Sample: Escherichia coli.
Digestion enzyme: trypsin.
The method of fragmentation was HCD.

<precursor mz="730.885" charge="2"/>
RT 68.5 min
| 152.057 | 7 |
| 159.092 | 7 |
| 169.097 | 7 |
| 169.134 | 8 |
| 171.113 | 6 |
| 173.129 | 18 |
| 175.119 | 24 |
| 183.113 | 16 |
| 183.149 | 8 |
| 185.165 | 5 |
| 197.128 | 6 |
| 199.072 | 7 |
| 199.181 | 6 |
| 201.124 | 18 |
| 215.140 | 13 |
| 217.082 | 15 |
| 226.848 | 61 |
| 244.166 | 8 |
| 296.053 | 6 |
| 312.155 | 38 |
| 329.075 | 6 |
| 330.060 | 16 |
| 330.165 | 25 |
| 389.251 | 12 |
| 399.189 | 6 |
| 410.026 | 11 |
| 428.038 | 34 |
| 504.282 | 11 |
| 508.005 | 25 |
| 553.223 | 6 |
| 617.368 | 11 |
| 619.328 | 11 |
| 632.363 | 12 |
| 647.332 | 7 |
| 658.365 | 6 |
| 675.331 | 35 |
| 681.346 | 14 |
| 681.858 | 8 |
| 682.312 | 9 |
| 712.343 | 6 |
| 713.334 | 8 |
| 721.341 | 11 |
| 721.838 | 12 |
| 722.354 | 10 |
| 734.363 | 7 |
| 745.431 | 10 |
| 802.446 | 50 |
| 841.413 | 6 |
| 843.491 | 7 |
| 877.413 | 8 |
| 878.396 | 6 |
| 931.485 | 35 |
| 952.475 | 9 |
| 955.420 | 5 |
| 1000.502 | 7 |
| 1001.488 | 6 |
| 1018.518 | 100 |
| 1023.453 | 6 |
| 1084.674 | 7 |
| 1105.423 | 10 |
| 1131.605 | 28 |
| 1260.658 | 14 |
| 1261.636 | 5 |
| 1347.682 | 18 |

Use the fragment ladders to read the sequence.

Precursor neutral mass is 1459.755 Da (m/z 730.885, charge state 2+).

y-ion ladder, read starting at the C-terminus, from H2O plus a proton (19.018):
y1 175.119: +156.101 = R
y3 389.251: +214.132 = possibly L/I + T
y4 504.282: +115.031 = D
y5 617.368: +113.086 = L/I
y6 745.431: +128.063 = Q
y7 802.446: +57.015 = G
y8 931.485: +129.039 = E
y9 1018.518: +87.033 = S
y10 1131.605: +113.087 = L/I
y11 1260.658: +129.053 = E
y12 1347.682: +87.024 = S
MH+ minus the last y ion: 113.08 = L/I

Take a proton (1.007) as the start and read the b series from the N-terminus:
b2 201.124: +200.117 = possibly L/I + S, or T + V
b3 330.165: +129.041 = E

These singly charged ions give only part of the sequence: LSELSEGQLD<gap 214.132>R. Leu and Ile weigh the same, so both are written L.

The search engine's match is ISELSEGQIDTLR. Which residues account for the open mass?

TL weighs 214.132, for the gap of 214.132.
The whole peptide comes to 1459.752 Da, against 1459.755 measured.

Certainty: confident
Ions assigned: 173.13: a2 | 175.12: y1 | 183.11: b2-H2O | 197.13: internal TL-H2O | 199.07: internal SE-H2O | 201.12: b2 | 215.14: internal TL | 217.08: internal SE | 312.16: b3-H2O | 330.17: b3 | 389.25: y3 | 504.28: y4 | 617.37: y5 | 745.43: y6 | 802.45: y7 | 931.49: y8 | 1000.50: y9-H2O | 1001.49: y9-NH3 | 1018.52: y9 | 1131.61: y10 | 1260.66: y11 | 1347.68: y12